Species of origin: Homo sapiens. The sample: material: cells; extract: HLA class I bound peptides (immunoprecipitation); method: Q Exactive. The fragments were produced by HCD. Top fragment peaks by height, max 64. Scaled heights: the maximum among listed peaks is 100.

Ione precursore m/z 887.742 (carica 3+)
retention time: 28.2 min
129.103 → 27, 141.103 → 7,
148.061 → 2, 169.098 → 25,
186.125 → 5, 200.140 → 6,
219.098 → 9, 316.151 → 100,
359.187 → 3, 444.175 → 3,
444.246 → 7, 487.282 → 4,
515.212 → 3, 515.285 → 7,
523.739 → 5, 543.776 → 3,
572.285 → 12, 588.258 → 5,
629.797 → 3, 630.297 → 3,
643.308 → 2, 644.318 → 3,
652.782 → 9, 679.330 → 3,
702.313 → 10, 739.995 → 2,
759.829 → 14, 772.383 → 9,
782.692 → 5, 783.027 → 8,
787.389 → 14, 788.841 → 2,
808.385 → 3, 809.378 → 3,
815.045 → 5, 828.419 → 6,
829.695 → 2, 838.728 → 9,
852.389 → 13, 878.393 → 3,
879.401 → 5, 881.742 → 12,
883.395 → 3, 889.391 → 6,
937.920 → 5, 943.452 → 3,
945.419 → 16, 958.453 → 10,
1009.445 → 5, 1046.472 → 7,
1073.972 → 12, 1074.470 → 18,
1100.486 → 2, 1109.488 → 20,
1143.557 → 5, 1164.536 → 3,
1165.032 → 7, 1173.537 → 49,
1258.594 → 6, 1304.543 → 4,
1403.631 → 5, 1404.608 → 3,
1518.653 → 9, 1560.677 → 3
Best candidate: MARKGAGDGSDEEVDGKADGAEAKPAE
Certainty: 99%
Modified residues: none
Intensity explained: 82%
Protein match: Myosin-9 (MYH9, P35579)
Observed mass: 2660.204 Da
Order taken from the database: M1-R3, G5-D8, G9-D11, A18-D19, G20-A21
Fragment assignments:
  316.151 y3
  1173.537 b24^2
  169.098 internal PA
  1109.488 b23^2
  1074.470 b22^2 iso1
  945.419 b19^2
  787.389 b8
  759.829 b15^2
  852.389 b17^2
  1073.972 b22^2
  881.742 precursor-18^3
  572.285 y12^2
  958.453 y10
  702.313 b14^2
  772.383 y8
  652.782 b13^2
  219.098 y2
  1518.653 b15
  1046.472 b11
  1165.032 b24-17^2
  141.103 internal PA-28
  515.285 y5
  444.246 y4
  1258.594 y13
  200.140 internal KA
  1403.631 b14
  937.920 y19^2
  1143.557 y12
  588.258 b12^2
  1009.445 b21^2
  523.739 b11^2
  879.401 b18-17^2
  186.125 internal KG
  487.282 b4
  679.330 y14^2
  630.297 y13^2 iso1
  543.776 y11^2
  1164.536 b24-18^2
  629.797 y13^2
  359.187 b3
  1100.486 b23-18^2
  148.061 y1